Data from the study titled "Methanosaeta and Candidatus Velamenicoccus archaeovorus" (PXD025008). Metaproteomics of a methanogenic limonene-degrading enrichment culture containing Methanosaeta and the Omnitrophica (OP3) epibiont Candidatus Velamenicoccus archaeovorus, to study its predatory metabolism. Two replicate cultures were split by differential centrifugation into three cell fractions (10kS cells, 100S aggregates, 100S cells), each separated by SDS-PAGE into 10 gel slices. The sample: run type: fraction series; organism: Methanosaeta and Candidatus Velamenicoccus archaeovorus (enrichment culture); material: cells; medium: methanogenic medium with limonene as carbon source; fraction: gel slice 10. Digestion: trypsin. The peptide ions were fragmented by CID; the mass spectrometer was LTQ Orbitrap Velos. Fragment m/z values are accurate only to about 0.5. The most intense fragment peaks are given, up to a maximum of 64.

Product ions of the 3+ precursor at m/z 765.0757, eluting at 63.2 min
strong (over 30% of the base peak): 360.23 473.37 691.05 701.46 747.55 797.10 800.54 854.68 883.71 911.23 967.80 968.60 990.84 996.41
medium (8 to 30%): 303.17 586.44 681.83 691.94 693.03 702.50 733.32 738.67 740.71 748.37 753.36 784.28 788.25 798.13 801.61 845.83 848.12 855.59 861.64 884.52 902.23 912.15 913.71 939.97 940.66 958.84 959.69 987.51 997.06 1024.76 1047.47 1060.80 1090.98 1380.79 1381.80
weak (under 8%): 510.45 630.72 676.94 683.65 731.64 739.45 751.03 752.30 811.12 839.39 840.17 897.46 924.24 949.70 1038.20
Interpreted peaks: y(3)+ (303.17) | y(4)+ (360.23) | y(5)+ (473.37) | y(6)+ (586.44) | y(7)+ (701.46) | y(8)+ (800.54) | y(9)+ (913.71) | y(13)++ (683.65) | y(14)++ (740.71) | y(15)++ (784.28) | y(16)++ (848.12) | y(17)++ (883.71) | y(18)++ (939.97) | y(19)++ (990.84) | y(20)++ (1047.47) | y(21)++ (1090.98) | b(13)+ (1380.79) | b(13)++ (691.05) | b(14)++ (747.55) | b(15)++ (797.10) | b(16)++ (854.68) | b(17)++ (911.23) | b(18)++ (967.80) | b(19)++ (996.41) | b(20)++ (1024.76) | y(14)-H2O++ (731.64) | y(20)-H2O++ (1038.20) | b(5)-H2O+ (510.45) | b(14)-H2O++ (738.67) | b(17)-H2O++ (902.23) | y(7)+ iso1 (702.50) | y(8)+ iso1 (801.61) | b(13)+ iso1 (1381.80)
Call: ISLTIAQSNHEGEIVDLIGGAR, 99%
PTMs: none
Elemental formula: C98H165N29O34
Calculated monoisotopic mass: 2292.2074 Da
Mass error: -0.9 ppm
Intensity explained: 76%
Bond coverage: 17 of 21
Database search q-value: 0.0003
Observed mass: 2292.205 Da
Order not fixed by the main ion series: H10-E13, A21-R22